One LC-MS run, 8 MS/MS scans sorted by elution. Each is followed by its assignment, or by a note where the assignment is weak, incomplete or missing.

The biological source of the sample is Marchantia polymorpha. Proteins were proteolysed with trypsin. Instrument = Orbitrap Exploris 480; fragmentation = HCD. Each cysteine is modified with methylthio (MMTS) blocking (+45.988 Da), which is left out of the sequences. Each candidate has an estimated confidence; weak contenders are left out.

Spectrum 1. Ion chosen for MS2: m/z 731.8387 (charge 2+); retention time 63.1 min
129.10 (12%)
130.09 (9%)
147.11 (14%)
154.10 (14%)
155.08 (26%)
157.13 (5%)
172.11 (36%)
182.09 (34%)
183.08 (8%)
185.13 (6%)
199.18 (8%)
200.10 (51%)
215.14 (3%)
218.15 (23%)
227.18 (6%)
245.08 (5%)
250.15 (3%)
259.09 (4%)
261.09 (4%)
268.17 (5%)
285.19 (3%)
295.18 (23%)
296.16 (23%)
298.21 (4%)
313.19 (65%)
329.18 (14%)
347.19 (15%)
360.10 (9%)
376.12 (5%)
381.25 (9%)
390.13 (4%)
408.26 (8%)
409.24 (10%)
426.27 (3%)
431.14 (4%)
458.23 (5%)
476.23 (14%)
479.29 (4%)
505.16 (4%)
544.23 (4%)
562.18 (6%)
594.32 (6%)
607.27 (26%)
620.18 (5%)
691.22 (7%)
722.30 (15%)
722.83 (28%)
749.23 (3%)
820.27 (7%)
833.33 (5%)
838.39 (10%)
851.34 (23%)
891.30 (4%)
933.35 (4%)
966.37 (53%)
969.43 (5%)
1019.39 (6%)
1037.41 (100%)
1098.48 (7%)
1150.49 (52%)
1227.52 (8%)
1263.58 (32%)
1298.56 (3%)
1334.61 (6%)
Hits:
1. QALLADEDMEEAK, 0.99
Modifications: none
Chemical formula: C60H99N15O25S
Share of listed intensity explained: 89%
Protein: dynamin GTPase (AXG93_1838s1110, A0A176WGT2)
Organism: Marchantia polymorpha
Explained peaks: y_1 +K at 147.11; y_2 +A at 218.15; y_3 +E at 347.19; y_4 +E at 476.23; y_5 +M at 607.27; y_6 +D at 722.30; y_7 +E at 851.34; y_8 +D at 966.37; y_9 +A at 1037.41; y_10 +L at 1150.49; y_11 +L at 1263.58; y_12 +A at 1334.61; b_2 +QA at 200.10; b_3 +L at 313.19; b_4 +L at 426.27; y_1-H2O at 129.10; y_1-NH3 at 130.09; y_3-H2O at 329.18; y_4-H2O at 458.23; y_7-H2O at 833.33; y_9-H2O at 1019.39; b_2-H2O at 182.09; b_2-NH3 at 183.08; b_3-H2O at 295.18; b_3-NH3 at 296.16; b_4-H2O at 408.26; b_4-NH3 at 409.24; b_5-H2O at 479.29; b_6-H2O at 594.32; b_8-H2O at 838.39; b_9-H2O at 969.43; b_10-H2O at 1098.48; b_11-H2O at 1227.52; b_12-H2O at 1298.56; a_2 at 172.11; a_3 at 285.19; precursor-H2O²⁺ at 722.83; AL-CO internal at 157.13; AL internal at 185.13; LL-CO internal at 199.18; LL internal at 227.18; DE internal at 245.08; EE internal at 259.09; ME internal at 261.09; ALL internal at 298.21; DED internal at 360.10; EDM internal at 376.12; MEE internal at 390.13; ADED internal at 431.14; EDME internal at 505.16

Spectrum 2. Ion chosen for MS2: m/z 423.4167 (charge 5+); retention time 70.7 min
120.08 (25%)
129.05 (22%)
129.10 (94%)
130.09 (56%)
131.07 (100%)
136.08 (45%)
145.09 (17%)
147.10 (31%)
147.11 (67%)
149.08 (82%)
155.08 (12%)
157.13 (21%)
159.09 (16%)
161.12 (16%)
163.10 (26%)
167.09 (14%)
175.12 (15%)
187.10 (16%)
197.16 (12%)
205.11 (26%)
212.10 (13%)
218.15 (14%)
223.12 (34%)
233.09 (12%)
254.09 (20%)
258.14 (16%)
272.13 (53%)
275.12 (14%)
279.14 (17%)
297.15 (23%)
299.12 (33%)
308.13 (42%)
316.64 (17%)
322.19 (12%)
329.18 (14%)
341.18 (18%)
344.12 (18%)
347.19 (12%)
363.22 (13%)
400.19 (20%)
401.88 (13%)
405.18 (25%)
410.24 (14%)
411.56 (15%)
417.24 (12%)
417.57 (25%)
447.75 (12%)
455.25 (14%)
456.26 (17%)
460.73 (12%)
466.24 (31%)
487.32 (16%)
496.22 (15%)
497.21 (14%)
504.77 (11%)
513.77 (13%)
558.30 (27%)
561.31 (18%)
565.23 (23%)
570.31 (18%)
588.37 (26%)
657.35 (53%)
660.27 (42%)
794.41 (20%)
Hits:
1. RDQN[-17.0265]YPGAIAIHHPNVAEK, 0.70
2. none of these, 0.30
Explained peaks: y_1 +K at 147.11; y_3 +AE at 347.19; y_6 +PNV at 657.35; y_6²⁺ at 329.18; y_7 +H at 794.41; y_8²⁺ +H at 466.24; y_10²⁺ +AI at 558.30; b_2 +RD at 272.13; b_3 +Q at 400.19; b_4 +N[-17.0265] at 497.21; b_5 +Y at 660.27; y_1-H2O at 129.10; y_1-NH3 at 130.09; y_2-H2O at 258.14; AIH internal at 322.19; PGAIA internal at 410.24; imm(Y) at 136.08

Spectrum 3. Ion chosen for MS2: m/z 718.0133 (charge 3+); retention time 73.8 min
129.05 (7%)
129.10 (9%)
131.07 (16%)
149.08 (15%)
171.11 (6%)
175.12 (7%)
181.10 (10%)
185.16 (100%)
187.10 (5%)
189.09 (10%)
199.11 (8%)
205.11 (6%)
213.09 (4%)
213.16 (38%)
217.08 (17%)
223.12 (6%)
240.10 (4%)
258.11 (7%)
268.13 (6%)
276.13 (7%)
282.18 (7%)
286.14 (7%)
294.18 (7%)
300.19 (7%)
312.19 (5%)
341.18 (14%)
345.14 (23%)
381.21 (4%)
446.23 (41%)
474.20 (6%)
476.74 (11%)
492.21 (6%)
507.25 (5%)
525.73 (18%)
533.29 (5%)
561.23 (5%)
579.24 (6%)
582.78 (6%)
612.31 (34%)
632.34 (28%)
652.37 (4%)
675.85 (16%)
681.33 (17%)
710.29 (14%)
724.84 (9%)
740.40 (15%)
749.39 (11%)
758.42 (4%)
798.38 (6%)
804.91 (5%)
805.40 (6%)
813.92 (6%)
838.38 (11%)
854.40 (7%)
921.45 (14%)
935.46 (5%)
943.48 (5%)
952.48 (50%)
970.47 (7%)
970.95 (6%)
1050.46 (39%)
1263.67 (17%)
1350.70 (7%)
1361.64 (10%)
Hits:
1. LVSEQFSPTLPDKPS[+79.9663]PSSR, 0.95
Modifications: phosphorylation on S15
Chemical formula: C91H147N24O34P
Share of listed intensity explained: 82%
Explained peaks: y_1 +R at 175.12; y_4 +PSS at 446.23; y_6 +PS[+79.9663] at 710.29; y_7 +K at 838.38; y_9 +PD at 1050.46; y_9²⁺ at 525.73; y_12 +PTL at 1361.64; y_12²⁺ at 681.33; y_13²⁺ +S at 724.84; y_14²⁺ +F at 798.38; b_2 +LV at 213.16; b_3 +S at 300.19; y_6-H3PO4 at 612.31; y_7-H3PO4 at 740.40; y_9-H3PO4 at 952.48; y_9-H3PO4²⁺ at 476.74; y_10-H3PO4²⁺ at 533.29; y_12-H3PO4 at 1263.67; y_12-H3PO4²⁺ at 632.34; y_13-H3PO4 at 1350.70; y_13-H3PO4²⁺ at 675.85; y_14-H3PO4²⁺ at 749.39; y_17-H3PO4²⁺ at 921.45; b_3-H2O at 282.18; a_2 at 185.16; PT-CO internal at 171.11; PT-H2O internal at 181.10; SE-CO internal at 189.09; PT internal at 199.11; PD internal at 213.09; SE internal at 217.08; EQ-H2O internal at 240.10; EQ internal at 258.11; SPT-H2O internal at 268.13; QF internal at 276.13; SPT internal at 286.14; PTL-H2O internal at 294.18; PTL internal at 312.19; PDK internal at 341.18; SEQ internal at 345.14; SEQF internal at 492.21; PTLPDK internal at 652.37

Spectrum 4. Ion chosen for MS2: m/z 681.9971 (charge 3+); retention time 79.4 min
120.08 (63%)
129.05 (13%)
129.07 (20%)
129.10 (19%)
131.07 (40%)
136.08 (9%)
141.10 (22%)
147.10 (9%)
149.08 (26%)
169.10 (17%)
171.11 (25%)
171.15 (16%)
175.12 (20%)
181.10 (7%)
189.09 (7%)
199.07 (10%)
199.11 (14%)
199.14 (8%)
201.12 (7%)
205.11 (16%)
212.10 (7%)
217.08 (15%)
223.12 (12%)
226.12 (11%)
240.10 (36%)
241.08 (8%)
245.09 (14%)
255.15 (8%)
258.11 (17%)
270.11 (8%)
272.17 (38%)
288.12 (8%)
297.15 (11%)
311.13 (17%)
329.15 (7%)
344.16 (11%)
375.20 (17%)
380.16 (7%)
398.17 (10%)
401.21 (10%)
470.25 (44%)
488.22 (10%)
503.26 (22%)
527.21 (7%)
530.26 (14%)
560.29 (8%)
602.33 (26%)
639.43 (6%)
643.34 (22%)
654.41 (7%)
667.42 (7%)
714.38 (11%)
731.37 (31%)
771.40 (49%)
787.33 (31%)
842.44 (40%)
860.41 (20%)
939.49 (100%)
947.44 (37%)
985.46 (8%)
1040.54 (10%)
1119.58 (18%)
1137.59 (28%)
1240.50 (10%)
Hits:
1. EQASEAGSFPTPAGALEEPR, 0.90
Modifications: none
Chemical formula: C87H134N24O33
Share of listed intensity explained: 63%
Explained peaks: y_1 +R at 175.12; y_2 +P at 272.17; y_3 +E at 401.21; y_4 +E at 530.26; y_5 +L at 643.34; y_6 +A at 714.38; y_7 +G at 771.40; y_8 +A at 842.44; y_9 +P at 939.49; y_9²⁺ at 470.25; y_10 +T at 1040.54; y_11 +P at 1137.59; b_2 +EQ at 258.11; b_3 +A at 329.15; y_2-NH3 at 255.15; y_11-H2O at 1119.58; y_11-H2O²⁺ at 560.29; b_2-H2O at 240.10; b_2-NH3 at 241.08; b_3-H2O at 311.13; b_4-H2O at 398.17; b_5-H2O at 527.21; AG internal at 129.07; PA-CO internal at 141.10; PA internal at 169.10; PT-CO internal at 171.11; PT-H2O internal at 181.10; SE-CO internal at 189.09; SE-H2O internal at 199.07; PT internal at 199.11; SE internal at 217.08; PAG internal at 226.12; ASE-H2O internal at 270.11; ASE internal at 288.12; PAGA internal at 297.15; imm(F) at 120.08

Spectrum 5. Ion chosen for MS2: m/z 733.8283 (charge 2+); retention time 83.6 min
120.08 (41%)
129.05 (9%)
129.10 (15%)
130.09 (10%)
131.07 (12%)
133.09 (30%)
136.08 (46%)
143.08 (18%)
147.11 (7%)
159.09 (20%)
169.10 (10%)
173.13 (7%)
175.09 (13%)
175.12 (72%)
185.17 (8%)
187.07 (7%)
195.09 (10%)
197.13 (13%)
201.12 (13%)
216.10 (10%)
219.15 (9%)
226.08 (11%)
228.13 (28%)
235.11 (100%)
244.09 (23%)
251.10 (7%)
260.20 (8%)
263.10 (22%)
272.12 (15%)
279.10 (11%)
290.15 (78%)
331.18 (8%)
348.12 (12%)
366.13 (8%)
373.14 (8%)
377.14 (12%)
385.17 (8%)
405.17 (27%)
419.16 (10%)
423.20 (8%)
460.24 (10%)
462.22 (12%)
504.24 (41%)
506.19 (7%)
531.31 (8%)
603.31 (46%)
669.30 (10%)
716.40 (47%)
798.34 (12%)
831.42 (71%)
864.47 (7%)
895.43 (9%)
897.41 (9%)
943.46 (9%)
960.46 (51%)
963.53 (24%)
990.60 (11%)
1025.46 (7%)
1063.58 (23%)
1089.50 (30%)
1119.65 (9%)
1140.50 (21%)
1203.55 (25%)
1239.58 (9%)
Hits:
1. DFNEEDLVVDDR as its M+1 isotope, 0.99
Modifications: none
Chemical formula: C61H92N16O26
Share of listed intensity explained: 56%
Explained peaks: y_1 +R at 175.12; y_2 +D at 290.15; y_3 +D at 405.17; y_4 +V at 504.24; y_5 +V at 603.31; y_6 +L at 716.40; y_7 +D at 831.42; y_8 +E at 960.46; y_9 +E at 1089.50; y_10 +N at 1203.55; b_2 +DF at 263.10; b_3 +N at 377.14; b_4 +E at 506.19; a_2 at 235.11; NE-CO internal at 216.10; NE-H2O internal at 226.08; NE internal at 244.09; NEE internal at 373.14; imm(F) at 120.08

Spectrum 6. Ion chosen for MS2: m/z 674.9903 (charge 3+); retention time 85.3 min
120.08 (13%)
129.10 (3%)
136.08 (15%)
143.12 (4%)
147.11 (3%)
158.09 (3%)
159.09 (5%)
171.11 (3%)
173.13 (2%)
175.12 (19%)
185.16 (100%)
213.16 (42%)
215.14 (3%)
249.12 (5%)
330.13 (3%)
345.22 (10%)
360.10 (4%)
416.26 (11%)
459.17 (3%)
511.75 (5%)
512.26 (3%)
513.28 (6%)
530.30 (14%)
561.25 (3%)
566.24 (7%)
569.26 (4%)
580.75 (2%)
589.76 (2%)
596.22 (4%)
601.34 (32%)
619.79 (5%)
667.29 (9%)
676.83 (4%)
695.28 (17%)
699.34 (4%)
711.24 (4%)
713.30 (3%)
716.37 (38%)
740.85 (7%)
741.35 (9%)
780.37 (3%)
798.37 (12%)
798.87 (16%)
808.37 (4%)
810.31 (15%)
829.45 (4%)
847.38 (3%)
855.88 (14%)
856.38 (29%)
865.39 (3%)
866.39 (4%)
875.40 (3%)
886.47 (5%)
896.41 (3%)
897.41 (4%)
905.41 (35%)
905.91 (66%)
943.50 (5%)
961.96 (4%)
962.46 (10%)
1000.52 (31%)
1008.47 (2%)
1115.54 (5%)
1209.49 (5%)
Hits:
1. VIVDDEITNGGGLDANAGLR with an aluminium ion in place of three protons (+23.958 Da); the site is not settled, 0.90
Explained peaks: y_1 +R at 175.12; y_3 +GL at 345.22; y_4 +A at 416.26; y_5 +N at 530.30; y_6 +A at 601.34; y_7 +D at 716.37; y_8 +L at 829.45; y_9 +G at 886.47; y_10 +G at 943.50; y_11 +G at 1000.52; y_15²⁺ at 741.35; y_16²⁺ +D at 798.87; y_17²⁺ +D at 856.38; y_18²⁺ +V at 905.91; y_19²⁺ +I at 962.46; b_2 +VI at 213.16; b_6 at 695.28; b_7 +I at 808.37; y_1-NH3 at 158.09; y_5-NH3 at 513.28; y_7-NH3 at 699.34; y_17-H2O²⁺ at 847.38; a_2 at 185.16; a_6 at 667.29; a_7 at 780.37; GL-CO internal at 143.12; GL internal at 171.11; IT internal at 215.14; VDD internal at 330.13

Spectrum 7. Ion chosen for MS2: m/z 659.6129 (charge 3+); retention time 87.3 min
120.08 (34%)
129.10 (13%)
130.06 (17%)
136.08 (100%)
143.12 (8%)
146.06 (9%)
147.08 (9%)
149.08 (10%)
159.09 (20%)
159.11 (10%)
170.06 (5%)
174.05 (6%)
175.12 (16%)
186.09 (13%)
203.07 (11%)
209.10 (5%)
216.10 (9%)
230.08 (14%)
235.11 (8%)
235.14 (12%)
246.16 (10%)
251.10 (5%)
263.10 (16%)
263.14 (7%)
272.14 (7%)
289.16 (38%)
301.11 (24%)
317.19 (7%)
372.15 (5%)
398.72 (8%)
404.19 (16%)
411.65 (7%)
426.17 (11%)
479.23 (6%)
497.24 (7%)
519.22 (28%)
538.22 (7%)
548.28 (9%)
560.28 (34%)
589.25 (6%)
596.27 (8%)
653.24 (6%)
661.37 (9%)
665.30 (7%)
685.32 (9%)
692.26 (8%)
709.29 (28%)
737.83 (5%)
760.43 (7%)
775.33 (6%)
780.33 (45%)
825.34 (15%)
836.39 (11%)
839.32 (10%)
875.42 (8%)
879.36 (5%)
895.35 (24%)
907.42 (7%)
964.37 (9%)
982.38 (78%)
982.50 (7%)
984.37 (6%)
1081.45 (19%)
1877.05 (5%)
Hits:
1. FDYVANDAVSDAW[+3.9949]DDNR, 0.90
Modifications: oxidation to kynurenine on W13
Chemical formula: C84H117N23O33
Share of listed intensity explained: 67%
Protein: Uncharacterized protein (AXG93_399s1250, A0A176WL04)
Organism: Marchantia polymorpha
Explained peaks: y_1 +R at 175.12; y_2 +N at 289.16; y_3 +D at 404.19; y_4 +D at 519.22; y_5 +W[+3.9949] at 709.29; y_6 +A at 780.33; y_7 +D at 895.35; y_8 +S at 982.38; y_9 +V at 1081.45; b_2 +FD at 263.10; b_3 +Y at 426.17; b_5 +VA at 596.27; b_7 +ND at 825.34; y_2-NH3 at 272.14; y_5-NH3 at 692.26; y_8-H2O at 964.37; b_8-NH3 at 879.36; a_2 at 235.11; AN internal at 186.09; SD internal at 203.07; ND internal at 230.08; YV-CO internal at 235.14; YV internal at 263.14; AND internal at 301.11; ANDA internal at 372.15; imm(F) at 120.08; imm(Y) at 136.08; imm(W) at 159.09

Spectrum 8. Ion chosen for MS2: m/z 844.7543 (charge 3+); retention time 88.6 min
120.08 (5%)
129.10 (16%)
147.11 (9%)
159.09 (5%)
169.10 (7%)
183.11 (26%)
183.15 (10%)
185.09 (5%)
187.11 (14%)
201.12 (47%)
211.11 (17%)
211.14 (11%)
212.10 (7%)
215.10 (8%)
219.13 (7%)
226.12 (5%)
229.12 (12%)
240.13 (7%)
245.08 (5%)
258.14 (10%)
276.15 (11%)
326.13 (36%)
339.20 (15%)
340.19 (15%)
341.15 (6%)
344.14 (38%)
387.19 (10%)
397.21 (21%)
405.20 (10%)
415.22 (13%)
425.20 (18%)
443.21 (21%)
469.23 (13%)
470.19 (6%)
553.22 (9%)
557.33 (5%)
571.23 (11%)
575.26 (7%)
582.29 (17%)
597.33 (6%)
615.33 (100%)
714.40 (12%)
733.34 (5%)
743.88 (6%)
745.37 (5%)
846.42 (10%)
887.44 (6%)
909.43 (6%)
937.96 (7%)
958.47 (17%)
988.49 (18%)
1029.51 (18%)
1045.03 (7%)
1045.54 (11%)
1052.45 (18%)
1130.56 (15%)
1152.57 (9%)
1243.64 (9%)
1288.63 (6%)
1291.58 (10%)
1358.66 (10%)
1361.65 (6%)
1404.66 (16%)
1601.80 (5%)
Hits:
1. EVDVITTTADKDLTADEVPLEEK as its M+1 isotope, 0.99
Modifications: none
Chemical formula: C108H179N25O44
Share of listed intensity explained: 70%
Protein: Uncharacterized protein (MARPO_0081s0068, A0A2R6WKH0)
Organism: Marchantia polymorpha
Explained peaks: y_1 +K at 147.11; y_2 +E at 276.15; y_3 +E at 405.20; y_5 +PL at 615.33; y_6 +V at 714.40; y_8 +DE at 958.47; y_9 +A at 1029.51; y_10 +T at 1130.56; y_11 +L at 1243.64; y_12 +D at 1358.66; y_13²⁺ +K at 743.88; y_14 +D at 1601.80; y_16²⁺ +TA at 887.44; y_17²⁺ +T at 937.96; y_18²⁺ +T at 988.49; y_19²⁺ +I at 1045.03; b_2 +EV at 229.12; b_3 +D at 344.14; b_4 +V at 443.21; b_12 at 1288.63; b_17²⁺ at 909.43; y_1-H2O at 129.10; y_2-H2O at 258.14; y_3-H2O at 387.19; y_5-H2O at 597.33; b_2-H2O at 211.11; b_3-H2O at 326.13; b_4-H2O at 425.20; a_2 at 201.12; a_4 at 415.22; PL-CO internal at 183.15; VD-CO internal at 187.11; PL internal at 211.14; VD internal at 215.10; DE internal at 245.08; PLE internal at 340.19; PLEE internal at 469.23; y_19²⁺ 13C at 1045.54